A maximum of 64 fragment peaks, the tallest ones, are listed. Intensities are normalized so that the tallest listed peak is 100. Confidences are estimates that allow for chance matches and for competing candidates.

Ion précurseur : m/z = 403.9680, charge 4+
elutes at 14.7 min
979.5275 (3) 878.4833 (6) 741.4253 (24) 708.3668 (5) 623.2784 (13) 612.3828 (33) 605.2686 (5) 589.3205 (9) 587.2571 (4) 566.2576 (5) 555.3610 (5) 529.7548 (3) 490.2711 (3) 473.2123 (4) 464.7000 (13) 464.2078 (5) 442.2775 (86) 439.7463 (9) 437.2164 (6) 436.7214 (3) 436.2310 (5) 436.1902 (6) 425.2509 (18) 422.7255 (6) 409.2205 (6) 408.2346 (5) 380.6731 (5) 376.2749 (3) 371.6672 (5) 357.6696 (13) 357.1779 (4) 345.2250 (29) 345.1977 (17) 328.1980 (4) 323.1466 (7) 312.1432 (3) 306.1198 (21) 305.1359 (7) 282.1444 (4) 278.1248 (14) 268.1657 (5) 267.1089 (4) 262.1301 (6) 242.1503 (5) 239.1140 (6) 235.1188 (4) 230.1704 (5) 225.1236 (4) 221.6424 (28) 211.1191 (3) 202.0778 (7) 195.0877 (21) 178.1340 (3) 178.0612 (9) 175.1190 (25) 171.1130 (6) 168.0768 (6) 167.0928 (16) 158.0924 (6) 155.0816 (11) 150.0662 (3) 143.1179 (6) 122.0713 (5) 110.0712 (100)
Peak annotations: 175.1190 [y1 +R]; 345.2250 [y3 +GI]; 442.2775 [y4 +P]; 221.6424 [y4^2]; 555.3610 [y5 +L]; 612.3828 [y6 +G]; 741.4253 [y7 +E]; 878.4833 [y8 +H]; 439.7463 [y8^2]; 979.5275 [y9 +T]; 490.2711 [y9^2]; 589.3205 [y11^2 +PT]; 242.1503 [b2 +LQ]; 436.2310 [b4 +GH]; 436.7214 [b8^2]; 529.7548 [b10^2 +EG]; 158.0924 [y1-NH3]; 328.1980 [y3-NH3]; 425.2509 [y4-NH3]; 225.1236 [b2-NH3]; 282.1444 [b3-NH3]; 408.2346 [a4]; 143.1179 [int(GL-CO)]; 155.0816 [int(PG)]; 167.0928 [int(GH-CO)]; 171.1130 [int(GL)]; 195.0877 [int(GH)]; 211.1191 [int(TH-CO)]; 235.1188 [int(HP)]; 239.1140 [int(TH)]; 267.1089 [int(HE)]; 268.1657 [int(GLP)]; 323.1466 [int(QGH)]; 437.2164 [int(HPTT)]; 566.2576 [int(PTTHE)]; 623.2784 [int(PTTHEG)]; 110.0712 [immonium H]
Proposed peptide: LQGHPTTHEGLPGIR
ID confidence: confident
Chemical formula: C70H113N23O21
Calculated mass: 1611.8481 Da
Cleavages seen: 10 of 14
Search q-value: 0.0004
Neutral mass: 1611.843 Da

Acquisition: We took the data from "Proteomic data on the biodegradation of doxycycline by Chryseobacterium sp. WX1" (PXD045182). The sample originates from Chryseobacterium sp. P567. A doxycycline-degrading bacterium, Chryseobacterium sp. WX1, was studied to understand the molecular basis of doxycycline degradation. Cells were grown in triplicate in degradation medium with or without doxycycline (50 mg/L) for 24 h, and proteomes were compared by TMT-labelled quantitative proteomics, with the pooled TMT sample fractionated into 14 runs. Sample details: strain: WX1; material: cells; time: 24 h; medium: doxycycline degradation medium. Peptides were produced with trypsin as the protease. The spectra come from Orbitrap Exploris 480, and fragmentation was by HCD.